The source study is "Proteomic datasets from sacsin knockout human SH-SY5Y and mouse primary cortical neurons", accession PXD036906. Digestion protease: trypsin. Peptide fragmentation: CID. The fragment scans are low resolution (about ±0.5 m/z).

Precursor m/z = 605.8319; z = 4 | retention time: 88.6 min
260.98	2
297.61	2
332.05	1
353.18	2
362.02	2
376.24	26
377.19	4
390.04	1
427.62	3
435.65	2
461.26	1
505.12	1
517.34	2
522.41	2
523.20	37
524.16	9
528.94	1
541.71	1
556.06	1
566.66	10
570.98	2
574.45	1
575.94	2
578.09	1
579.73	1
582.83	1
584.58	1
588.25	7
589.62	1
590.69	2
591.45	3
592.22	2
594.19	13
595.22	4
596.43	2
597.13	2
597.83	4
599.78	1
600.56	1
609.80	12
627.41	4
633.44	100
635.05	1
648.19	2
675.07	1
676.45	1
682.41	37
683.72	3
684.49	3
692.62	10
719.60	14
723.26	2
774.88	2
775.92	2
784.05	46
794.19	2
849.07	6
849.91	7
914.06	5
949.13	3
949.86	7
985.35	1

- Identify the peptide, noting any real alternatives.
  * (+229.16)-LPNFGSHVLTAAEMEAFK(+229.16) [0.99]

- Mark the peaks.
  376.24 (y1), 377.19 (y1 M+1), 427.62 (y5 2+), 523.20 (y2), 524.16 (y2 M+1), 594.19 (y3), 595.22 (y3 M+1), 597.83 (b9 2+), 683.72 (b11 2+), 719.60 (b12 2+ or y11 2+), 723.26 (y4), 774.88 (b13-H2O 2+), 784.05 (b13 2+), 914.06 (b15 2+)